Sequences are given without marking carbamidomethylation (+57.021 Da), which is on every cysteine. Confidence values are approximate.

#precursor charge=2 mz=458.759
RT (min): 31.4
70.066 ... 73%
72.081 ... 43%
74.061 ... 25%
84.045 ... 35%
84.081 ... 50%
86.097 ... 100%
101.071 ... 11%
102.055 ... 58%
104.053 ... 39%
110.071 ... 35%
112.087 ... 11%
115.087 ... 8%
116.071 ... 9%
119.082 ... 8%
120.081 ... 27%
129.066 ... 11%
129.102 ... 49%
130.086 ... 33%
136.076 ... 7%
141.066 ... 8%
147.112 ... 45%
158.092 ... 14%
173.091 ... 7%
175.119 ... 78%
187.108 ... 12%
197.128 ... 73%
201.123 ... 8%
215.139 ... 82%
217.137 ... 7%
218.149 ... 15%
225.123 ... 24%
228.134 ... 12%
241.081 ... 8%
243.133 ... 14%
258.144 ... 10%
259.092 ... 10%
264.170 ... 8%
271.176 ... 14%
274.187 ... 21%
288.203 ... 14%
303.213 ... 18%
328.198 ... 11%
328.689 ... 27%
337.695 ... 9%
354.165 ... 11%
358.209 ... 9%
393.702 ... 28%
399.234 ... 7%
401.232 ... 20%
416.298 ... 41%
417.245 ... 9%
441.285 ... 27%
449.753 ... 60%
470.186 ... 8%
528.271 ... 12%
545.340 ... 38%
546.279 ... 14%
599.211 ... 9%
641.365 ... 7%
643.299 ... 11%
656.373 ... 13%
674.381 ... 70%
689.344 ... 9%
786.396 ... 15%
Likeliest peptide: ELEEIRK
Confidence in the match: more likely than not
Ion assignments: [(84.045, "immonium E-H2O"), (84.081, "immonium K-NH3"), (86.097, "immonium L/I"), (102.055, "a1"), (112.087, "immonium R-NH3"), (129.102, "y1-H2O"), (130.086, "y1-NH3"), (147.112, "y1"), (215.139, "a2"), (225.123, "b2-H2O"), (241.081, "internal EE-H2O"), (243.133, "b2"), (259.092, "internal EE"), (264.170, "y4-H2O^2"), (303.213, "y2"), (328.689, "y5-H2O^2"), (337.695, "y5^2"), (354.165, "b3-H2O"), (399.234, "internal EIR"), (416.298, "y3"), (449.753, "parent-H2O^2"), (545.340, "y4"), (656.373, "y5-H2O"), (674.381, "y5")]

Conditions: The sample material stems from Mus musculus. Recorded for this sample: genotype: wild type. The enzyme used for digestion was trypsin. MS/MS on Q Exactive Plus, fragmentation by HCD.